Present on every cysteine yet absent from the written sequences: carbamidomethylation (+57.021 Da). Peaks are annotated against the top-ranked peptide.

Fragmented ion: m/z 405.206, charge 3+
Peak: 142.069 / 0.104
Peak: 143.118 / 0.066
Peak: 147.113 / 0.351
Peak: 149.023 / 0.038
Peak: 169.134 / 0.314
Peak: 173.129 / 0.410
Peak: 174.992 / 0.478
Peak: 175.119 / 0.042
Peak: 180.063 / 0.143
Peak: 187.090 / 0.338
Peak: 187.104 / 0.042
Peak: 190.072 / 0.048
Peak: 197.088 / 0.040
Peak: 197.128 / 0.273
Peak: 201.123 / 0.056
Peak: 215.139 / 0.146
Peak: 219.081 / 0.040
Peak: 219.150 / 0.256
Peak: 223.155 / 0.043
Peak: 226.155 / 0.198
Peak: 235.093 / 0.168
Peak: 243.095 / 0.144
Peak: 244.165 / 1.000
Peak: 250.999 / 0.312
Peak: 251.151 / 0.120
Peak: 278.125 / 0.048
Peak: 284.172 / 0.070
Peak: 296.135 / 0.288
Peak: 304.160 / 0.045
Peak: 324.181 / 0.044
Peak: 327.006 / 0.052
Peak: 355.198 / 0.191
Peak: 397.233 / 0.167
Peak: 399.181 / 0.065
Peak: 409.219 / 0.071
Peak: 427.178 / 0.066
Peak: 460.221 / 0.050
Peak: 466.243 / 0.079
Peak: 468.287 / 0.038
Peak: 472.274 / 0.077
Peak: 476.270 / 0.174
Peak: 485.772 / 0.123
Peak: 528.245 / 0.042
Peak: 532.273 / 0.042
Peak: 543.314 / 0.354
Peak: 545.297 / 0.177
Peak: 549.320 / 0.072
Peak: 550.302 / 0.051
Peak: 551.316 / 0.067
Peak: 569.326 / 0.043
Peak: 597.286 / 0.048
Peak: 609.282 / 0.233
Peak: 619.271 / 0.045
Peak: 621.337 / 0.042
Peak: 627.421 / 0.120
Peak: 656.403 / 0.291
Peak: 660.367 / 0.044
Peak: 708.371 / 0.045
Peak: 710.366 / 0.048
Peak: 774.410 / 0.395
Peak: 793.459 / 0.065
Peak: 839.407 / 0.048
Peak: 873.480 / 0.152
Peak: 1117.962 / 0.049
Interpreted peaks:
* 147.113 = y1 +K
* 244.165 = y2 +P
* 187.104 = y3 2+ +E
* 543.314 = y5 +GI
* 656.403 = y6 +L
* 793.459 = y7 +H
* 397.233 = y7 2+
* 476.270 = y9 2+ +SA
* 226.155 = y2-H2O
* 355.198 = y3-H2O
* 468.287 = y4-H2O
* 235.093 = a2
* 278.125 = internal-SAH-H2O
* 296.135 = internal-SAH
* 409.219 = internal-SAHL
* 427.178 = internal-MSAH
Ranked matches:
#1 MMSAHLGIEPK (confidence 0.99)
Molecular formula: C52H88N14O15S2
Intensity explained: 38%
Bond coverage: 7 of 10
Protein match: Octaprenyl diphosphate synthase (B9G79_15600, A0A1Z3NBS1)

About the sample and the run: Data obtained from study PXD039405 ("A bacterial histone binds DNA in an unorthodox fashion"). Sample conditions: organism: Bdellovibrio bacteriovorus; material: cells; extract: whole cell extract; method: Q Exactive, HCD, 120 min gradient. Proteins were digested with trypsin. Tandem mass spectra were obtained by HCD.